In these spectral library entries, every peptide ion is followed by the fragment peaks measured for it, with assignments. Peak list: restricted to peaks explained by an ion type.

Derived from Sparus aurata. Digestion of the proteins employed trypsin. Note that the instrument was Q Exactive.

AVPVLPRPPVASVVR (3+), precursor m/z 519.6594
143.117	38	a2
171.112	13	b2
175.118	27	y1
310.210	9	int(PVL)
412.751	4	y8^2
462.954	13	y13^3
531.320	5	y5
539.326	67	y10^2
595.868	100	y11^2
645.401	60	y12^2
693.928	60	y13^2
824.495	17	y8
Conf.: confident

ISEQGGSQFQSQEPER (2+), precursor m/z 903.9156
173.127	16	a2
175.118	36	y1
312.153	17	b3-18
345.138	17	int(SEQ)
401.213	100	y3
530.254	33	y4
745.346	79	y6
873.400	45	y7
1020.471	64	y8
1131.506	17	b11-18
1148.522	27	y9
1235.553	29	y10
1292.593	46	y11
1349.601	100	y12
Conf.: confident

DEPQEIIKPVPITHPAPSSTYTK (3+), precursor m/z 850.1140
197.127	5	int(PV)
198.122	6	int(PQ-28)
217.081	12	a2
226.117	35	int(PQ)
239.113	5	int(TH)
245.075	11	b2
248.159	14	y2
294.179	6	int(PVP)
312.190	5	int(PIT)
355.159	44	int(EPQ)
392.195	5	y7^2
449.249	6	int(PITH)
468.243	23	b8-18^2
476.241	6	y9^2
535.765	5	y10-18^2
544.769	10	y10^2
581.325	10	int(PQEII)
599.227	16	b5
645.369	5	int(PVPITH)
700.361	28	y13^2
712.312	15	b6
768.753	31	y21^3
769.088	54	y21^3 M+1
783.383	31	y7
798.420	17	y15^2
825.395	8	b7
854.423	12	y8
862.467	16	y16^2
919.009	13	y17^2
933.461	6	y9-18
951.472	100	y9
975.554	7	y18^2
1040.069	6	y19^2
1040.573	9	y19^2 M+1
1088.530	10	y10
1149.610	7	b10
1189.583	8	y11
1274.666	11	precursor^2
1399.714	14	y13
1442.778	6	b13-18
1460.780	6	b13
1595.840	13	y15
Conf.: confident